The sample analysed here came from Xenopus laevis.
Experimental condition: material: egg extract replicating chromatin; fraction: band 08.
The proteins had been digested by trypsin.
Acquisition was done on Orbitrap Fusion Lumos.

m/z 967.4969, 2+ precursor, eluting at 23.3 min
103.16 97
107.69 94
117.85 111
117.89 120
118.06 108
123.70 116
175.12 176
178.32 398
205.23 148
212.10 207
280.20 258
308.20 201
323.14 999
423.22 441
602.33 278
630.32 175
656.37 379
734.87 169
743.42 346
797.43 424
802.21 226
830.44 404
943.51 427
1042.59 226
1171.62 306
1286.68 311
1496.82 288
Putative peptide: EPNPPIDEVISSPGVVER (0.99)
Modifications: none | Chemical formula: C84H136N22O30 | Theoretical neutral mass: 1932.9793 Da | Mass error: -0.0 ppm | Neutral mass: 1932.979 Da
Assigned peaks:
103.16 97 n/a
107.69 94 n/a
117.85 111 n/a
117.89 120 n/a
118.06 108 n/a
123.70 116 n/a
175.12 176 y1
178.32 398 n/a
205.23 148 n/a
212.10 207 internal-PN
280.20 258 n/a
308.20 201 internal-PPI
323.14 999 b3-H2O
423.22 441 internal-PPID
602.33 278 n/a
630.32 175 b6-H2O
656.37 379 y6
734.87 169 n/a
743.42 346 y7
797.43 424 y15++
802.21 226 n/a
830.44 404 y8
943.51 427 y9
1042.59 226 y10
1171.62 306 y11
1286.68 311 y12
1496.82 288 y14